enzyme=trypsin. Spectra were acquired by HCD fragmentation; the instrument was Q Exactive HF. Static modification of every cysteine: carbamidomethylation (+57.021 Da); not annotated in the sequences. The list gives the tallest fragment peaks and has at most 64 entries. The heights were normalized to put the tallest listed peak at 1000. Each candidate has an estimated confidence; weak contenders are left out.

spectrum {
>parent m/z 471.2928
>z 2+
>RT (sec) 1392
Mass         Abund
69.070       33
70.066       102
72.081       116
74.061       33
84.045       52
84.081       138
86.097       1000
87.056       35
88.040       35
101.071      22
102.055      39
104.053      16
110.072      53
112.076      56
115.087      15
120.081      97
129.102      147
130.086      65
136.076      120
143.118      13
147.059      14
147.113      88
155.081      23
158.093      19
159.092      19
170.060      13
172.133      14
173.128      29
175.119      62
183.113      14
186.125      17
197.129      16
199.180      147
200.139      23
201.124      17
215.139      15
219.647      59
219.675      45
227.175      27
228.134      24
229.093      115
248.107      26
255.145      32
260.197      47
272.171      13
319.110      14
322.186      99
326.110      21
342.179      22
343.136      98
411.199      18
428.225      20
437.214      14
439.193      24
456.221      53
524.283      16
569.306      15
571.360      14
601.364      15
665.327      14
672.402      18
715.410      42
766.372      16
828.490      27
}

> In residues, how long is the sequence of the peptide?
Its length is 8 residues.

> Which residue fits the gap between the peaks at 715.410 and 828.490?
The difference is 113.080, which corresponds to leucine or isoleucine (L/I), residue mass 113.084.

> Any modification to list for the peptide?
Nope.

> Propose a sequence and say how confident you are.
{"ILNNNILK": "95%"}

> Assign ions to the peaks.
84.081 is immonium K-NH3, 86.097 is immonium L/I, 87.056 is immonium N, 129.102 is y1-H2O, 130.086 is y1-NH3, 147.113 is y1, 199.180 is a2, 200.139 is internal-LN-CO, 227.175 is b2, 228.134 is internal-LN, 229.093 is internal-NN, 260.197 is y2, 342.179 is internal-LNN, 343.136 is internal-NNN, 456.221 is internal-LNNN, 569.306 is b5, 601.364 is y5, 715.410 is y6, 828.490 is y7

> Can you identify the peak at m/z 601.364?
m/z 601.364 is y5: the last 5 residues (NNILK), charge 1+.

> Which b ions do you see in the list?
b2 and b5.

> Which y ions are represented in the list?
y1, y2, y5, y6 and y7.

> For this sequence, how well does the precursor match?
Using the theoretical m/z of 471.2926, one obtains an error of +0.5 ppm.